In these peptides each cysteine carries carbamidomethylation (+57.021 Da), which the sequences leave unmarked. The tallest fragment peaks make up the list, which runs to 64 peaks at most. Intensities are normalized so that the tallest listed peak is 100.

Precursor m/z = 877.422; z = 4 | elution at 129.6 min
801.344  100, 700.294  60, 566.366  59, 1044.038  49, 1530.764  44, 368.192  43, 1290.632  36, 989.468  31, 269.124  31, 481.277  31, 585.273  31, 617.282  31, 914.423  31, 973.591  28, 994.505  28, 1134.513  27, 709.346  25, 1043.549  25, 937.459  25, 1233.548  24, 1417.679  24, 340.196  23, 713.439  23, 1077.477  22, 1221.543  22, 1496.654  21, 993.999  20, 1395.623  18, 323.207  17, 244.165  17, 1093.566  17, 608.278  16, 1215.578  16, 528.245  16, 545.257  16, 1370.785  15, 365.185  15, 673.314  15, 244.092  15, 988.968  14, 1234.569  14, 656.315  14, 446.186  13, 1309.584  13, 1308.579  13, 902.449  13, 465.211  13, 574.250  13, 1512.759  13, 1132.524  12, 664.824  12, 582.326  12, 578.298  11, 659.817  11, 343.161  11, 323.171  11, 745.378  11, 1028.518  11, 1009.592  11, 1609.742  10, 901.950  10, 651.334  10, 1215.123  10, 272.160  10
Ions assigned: 365.185 y3+, 528.245 y4+, 585.273 y5+, 700.294 y6+, 801.344 y7+, 914.423 y8+, 1077.477 y9+, 1134.513 y10+, 1221.543 y11+, 1308.579 y12+, 1395.623 y13+, 1496.654 y14+, 1609.742 y15+, 988.968 y19++, 574.250 b6+, 673.314 b7+, 1132.524 b11+, 1233.548 b12+, 617.282 b12++, 1417.679 b14+, 709.346 b14++, 1530.764 b15+, 608.278 b12-H2O++, 664.824 b13-H2O++, 1512.759 b15-H2O+, 269.124 internal PNG, 368.192 internal PNGV, 481.277 internal PNGVI, 582.326 internal PNGVIT, 989.468 y19++ M+1, 1309.584 y12+ M+1
Best hit: SGETQAVDKTDTIAIPNGVITSSSGYITN[+0.9840]GYMSK (0.98)
PTMs: deamidation on N29
Intensity explained: 56%
Bonds covered: 19 of 33
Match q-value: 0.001
Protein: FMR1-interacting protein NUFIP2 (Nufip2, Q5F2E7)
Organism: Mus musculus

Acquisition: Taxon: Mus musculus. The study seeks factors that silence germline genes in mouse embryonic stem cells, using a genome-wide CRISPR knockout screen with a Dazl-GFP reporter. For proteomics, endogenous USP7 was immunoprecipitated from wild-type and Usp7-knockout embryonic stem cells in three independent experiments. The knockout cells serve as the negative control for identifying USP7 interactors. Recorded for this sample: material: embryonic stem cells; genotype: Usp7 knockout; treatment: anti-USP7 immunoprecipitation; extract: USP7 immunoprecipitate. enzyme=trypsin. MS used: Q Exactive Plus.